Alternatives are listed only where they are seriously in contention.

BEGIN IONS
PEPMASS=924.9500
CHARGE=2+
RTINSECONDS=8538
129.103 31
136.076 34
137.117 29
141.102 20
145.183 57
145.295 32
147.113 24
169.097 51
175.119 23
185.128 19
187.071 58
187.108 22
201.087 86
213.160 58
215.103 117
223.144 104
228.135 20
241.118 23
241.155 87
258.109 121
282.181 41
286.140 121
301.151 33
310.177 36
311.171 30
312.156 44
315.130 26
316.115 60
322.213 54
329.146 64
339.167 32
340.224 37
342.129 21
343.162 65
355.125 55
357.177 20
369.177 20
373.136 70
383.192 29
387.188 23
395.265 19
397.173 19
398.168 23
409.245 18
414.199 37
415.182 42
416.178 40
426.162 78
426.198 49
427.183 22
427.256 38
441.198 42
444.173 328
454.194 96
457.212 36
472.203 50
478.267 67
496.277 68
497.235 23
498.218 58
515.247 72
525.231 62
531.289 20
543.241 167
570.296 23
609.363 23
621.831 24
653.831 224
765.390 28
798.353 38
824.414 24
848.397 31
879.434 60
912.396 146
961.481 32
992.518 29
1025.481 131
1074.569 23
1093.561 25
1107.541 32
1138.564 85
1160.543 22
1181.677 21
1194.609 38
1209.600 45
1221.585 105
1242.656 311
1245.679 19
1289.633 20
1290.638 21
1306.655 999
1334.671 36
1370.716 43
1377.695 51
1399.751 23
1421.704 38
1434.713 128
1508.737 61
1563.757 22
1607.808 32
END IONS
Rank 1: VDAEGAPALLNC[Nethylmaleimide]LM[Oxidation]YK
Confidence: very strong, 99%
Alternatives: n/a
PTMs: N-ethylmaleimide on C12 and oxidation on M14
Elemental formula: C81H129N19O26S2
Error: +3.1 ppm
Backbone bonds with an ion: 14 of 15
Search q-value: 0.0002
Taxon: Drosophila melanogaster
Measured neutral mass: 1847.885 Da
Ion assignments:
y1: 147.113
y2: 310.177
y3: 457.212
y4: 570.296
y5: 798.353
y6: 912.396
y7: 1025.481
y8: 1138.564
y9: 1209.600
y10: 1306.655
y10^2+: 653.831
y11: 1377.695
y12: 1434.713
y13: 1563.757
b2: 215.103
b3: 286.140
b4: 415.182
b5: 472.203
b6: 543.241
b9: 824.414
y1-18: 129.103
y6-64: 848.397
y7-64: 961.481
y8-64: 1074.569
y10-64: 1242.656
y10-17: 1289.633
y10-64^2+: 621.831
y12-64: 1370.716
b4-18: 397.173
b5-18: 454.194
b6-18: 525.231
a2: 187.108
a4: 387.188
a6: 515.247
int(AP-28): 141.102
int(AP): 169.097
int(AL): 185.128
int(DA): 187.071
int(AE): 201.087
int(LN): 228.135
int(AEG): 258.109
int(PAL): 282.181
int(DAE): 316.115
int(AEGA): 329.146
int(DAEG): 373.136
int(PALL): 395.265
imm Y: 136.076
y10-17 M+1: 1290.638

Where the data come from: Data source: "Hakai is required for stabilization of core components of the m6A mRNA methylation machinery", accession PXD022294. The sample was prepared from Drosophila melanogaster. Experimental condition: strain: S2R+; material: cells; silac mix: Hakai knockdown (heavy) vs lacZ control knockdown (light), forward. The peptides come from proteins digested with trypsin. Fragmentation by HCD; spectra measured on Q Exactive Plus.